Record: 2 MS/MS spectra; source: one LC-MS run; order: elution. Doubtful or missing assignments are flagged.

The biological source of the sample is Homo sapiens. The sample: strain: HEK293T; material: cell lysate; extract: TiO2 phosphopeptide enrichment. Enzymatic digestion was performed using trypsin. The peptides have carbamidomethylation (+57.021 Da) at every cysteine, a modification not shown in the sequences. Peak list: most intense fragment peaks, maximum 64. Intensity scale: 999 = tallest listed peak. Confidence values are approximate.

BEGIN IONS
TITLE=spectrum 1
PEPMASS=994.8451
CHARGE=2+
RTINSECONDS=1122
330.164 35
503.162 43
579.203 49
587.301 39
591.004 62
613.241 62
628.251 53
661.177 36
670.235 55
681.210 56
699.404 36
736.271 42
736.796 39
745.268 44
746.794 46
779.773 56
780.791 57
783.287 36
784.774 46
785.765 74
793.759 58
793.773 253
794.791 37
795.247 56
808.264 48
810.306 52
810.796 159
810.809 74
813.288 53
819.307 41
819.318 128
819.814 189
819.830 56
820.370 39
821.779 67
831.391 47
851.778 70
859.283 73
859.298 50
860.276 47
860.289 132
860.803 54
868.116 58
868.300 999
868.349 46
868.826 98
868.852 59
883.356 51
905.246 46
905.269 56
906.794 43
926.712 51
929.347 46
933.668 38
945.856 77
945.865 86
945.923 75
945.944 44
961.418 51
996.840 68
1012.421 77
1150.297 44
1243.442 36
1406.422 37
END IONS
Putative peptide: not identified

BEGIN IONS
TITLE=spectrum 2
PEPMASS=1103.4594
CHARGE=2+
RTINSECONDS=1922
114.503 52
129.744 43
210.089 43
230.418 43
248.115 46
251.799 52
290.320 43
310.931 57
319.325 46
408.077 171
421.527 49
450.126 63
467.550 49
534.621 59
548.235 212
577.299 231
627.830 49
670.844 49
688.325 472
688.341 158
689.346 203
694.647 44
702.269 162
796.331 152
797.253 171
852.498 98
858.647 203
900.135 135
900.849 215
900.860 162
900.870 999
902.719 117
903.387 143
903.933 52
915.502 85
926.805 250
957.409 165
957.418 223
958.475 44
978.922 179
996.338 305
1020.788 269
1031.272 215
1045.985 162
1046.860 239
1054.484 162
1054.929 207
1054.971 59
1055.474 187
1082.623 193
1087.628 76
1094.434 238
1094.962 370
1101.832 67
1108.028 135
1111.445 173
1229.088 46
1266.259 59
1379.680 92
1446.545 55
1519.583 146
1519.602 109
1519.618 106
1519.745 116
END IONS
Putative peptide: unknown